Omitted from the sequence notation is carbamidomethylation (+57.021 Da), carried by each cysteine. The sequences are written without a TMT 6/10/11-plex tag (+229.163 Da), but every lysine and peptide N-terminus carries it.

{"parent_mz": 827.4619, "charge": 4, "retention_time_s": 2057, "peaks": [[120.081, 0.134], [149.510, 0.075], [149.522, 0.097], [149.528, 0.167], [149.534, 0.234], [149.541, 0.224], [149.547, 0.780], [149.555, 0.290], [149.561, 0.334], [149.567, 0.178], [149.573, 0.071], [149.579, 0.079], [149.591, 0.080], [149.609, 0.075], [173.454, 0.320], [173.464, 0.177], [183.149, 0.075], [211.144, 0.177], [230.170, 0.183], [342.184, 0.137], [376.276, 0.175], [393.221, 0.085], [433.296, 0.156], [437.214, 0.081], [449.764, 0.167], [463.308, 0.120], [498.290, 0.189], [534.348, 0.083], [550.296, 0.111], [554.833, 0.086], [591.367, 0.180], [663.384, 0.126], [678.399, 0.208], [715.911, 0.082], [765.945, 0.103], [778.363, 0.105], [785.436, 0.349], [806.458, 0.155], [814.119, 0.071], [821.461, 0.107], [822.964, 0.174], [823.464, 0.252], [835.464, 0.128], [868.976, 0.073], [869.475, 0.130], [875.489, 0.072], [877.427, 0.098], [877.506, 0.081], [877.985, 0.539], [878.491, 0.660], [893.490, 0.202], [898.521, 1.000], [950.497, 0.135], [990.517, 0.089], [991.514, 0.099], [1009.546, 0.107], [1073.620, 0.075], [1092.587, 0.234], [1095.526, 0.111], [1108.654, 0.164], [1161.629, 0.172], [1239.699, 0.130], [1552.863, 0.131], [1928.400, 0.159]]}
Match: IQENALPLMLAEPPQNLIAQSQSGTGK
Probability: 0.99
PTMs: only the fixed ones
Monoisotopic mass: 3305.8059 Da
Neutral mass: 3305.818 Da
Residues whose order the peaks leave open: I1-A5, P7-L8, L10-E12, P13-I18, A19-Q20
Assignments:
230.170: tag ion
342.184: internal PLM
376.276: y1
433.296: y2
437.214: internal PPQN
534.348: y3
550.296: internal PPQNL
591.367: y4
663.384: internal PPQNLI
678.399: y5
785.436: b5
806.458: y6
822.964: p-18^4
868.976: y15-18^2
869.475: y15-17^2
877.985: y15^2
878.491: y15^2 13C
893.490: y7
898.521: b6
1092.587: y9
1108.654: b8
1239.699: b9
1552.863: b12

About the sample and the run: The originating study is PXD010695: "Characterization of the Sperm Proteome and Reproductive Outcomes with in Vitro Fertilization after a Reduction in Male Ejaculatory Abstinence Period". The specimen is from Homo sapiens. Conditions of this sample: material: sperm from semen; clinical group: normal. Protease for the digest: trypsin. Instrument: Orbitrap Fusion (fragmentation by HCD).